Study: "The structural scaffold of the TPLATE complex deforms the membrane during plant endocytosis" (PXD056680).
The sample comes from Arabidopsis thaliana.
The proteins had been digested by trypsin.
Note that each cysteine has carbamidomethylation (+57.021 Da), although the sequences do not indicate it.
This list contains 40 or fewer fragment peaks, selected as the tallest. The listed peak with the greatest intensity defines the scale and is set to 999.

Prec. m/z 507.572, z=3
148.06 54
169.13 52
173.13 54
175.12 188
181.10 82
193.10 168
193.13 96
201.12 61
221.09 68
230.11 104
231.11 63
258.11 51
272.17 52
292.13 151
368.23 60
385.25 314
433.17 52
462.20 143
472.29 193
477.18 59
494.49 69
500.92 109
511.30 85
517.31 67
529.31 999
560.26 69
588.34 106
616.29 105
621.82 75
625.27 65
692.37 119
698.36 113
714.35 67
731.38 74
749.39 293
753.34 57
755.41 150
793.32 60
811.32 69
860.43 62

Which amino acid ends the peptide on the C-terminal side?
Residue: arginine (R).

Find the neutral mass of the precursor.
Applying (m/z − 1.00728) × 3 yields 1519.694 Da.

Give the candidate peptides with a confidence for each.
YQSTYEGYGSPIR (prob. 99%)

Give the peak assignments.
y_1 175.12
int(GY-CO) 193.10
y_3(2+) 193.13
int(GY) 221.09
b_2 292.13
y_3-NH3 368.23
y_3 385.25
b_4-H2O 462.20
y_4 472.29
y_5-H2O 511.30
y_5 529.31
y_6 692.37
y_7-H2O 731.38
y_7 749.39
b_7-H2O 811.32

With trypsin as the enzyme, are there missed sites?
No missed sites.

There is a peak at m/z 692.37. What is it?
The signal at m/z 692.37 corresponds to y_6, namely the last 6 residues (YGSPIR), charge 1+.

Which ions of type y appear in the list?
y1, y3, y4, y5, y6 and y7.